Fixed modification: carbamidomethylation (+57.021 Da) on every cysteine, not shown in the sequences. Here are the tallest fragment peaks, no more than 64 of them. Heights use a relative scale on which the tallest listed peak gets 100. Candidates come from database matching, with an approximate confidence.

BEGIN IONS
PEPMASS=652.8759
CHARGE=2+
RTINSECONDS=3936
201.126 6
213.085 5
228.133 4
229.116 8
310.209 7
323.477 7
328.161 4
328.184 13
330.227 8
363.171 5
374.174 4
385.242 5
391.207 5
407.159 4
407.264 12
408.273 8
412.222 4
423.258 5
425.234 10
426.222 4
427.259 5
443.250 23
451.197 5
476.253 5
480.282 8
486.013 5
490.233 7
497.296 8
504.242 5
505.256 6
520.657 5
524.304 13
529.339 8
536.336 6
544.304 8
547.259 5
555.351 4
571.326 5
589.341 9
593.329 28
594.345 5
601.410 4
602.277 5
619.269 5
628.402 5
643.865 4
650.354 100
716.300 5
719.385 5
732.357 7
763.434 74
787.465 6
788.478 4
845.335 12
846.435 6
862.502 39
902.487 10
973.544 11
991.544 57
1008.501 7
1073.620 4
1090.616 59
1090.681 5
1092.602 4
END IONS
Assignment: TLVEVLGGEFLK, 99%
Molecular formula: C61H101N13O18
Calculated monoisotopic mass: 1303.7388 Da
Precursor mass error: -1.2 ppm
Protein match: Importin subunit beta-1 (KPNB1, Q14974)
Protein positions: 634-645
Peptide ends: one end was not made by the enzyme
Peak identities:
228.133,internal LGG
229.116,internal VE
328.184,internal VEV
407.264,y3
425.234,b4-H2O
443.250,b4
524.304,b5-H2O
593.329,y5
643.865,precursor-H2O 2+
650.354,y6
763.434,y7
862.502,y8
973.544,y9-H2O
991.544,y9
1090.616,y10

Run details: Biological source: Homo sapiens. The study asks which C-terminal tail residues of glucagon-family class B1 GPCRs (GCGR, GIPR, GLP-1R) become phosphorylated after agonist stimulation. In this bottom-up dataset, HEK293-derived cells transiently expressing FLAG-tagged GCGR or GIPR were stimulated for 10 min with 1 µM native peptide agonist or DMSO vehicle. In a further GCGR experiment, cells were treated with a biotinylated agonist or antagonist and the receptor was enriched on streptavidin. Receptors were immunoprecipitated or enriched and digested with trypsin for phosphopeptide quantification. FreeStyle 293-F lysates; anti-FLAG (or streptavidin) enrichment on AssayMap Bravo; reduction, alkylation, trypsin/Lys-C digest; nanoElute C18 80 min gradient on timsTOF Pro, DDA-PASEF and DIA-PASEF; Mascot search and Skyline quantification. Sample details: strain: FreeStyle 293-F; material: cells; treatment: vehicle (DMSO); time: 10 min. Digestion protease: trypsin.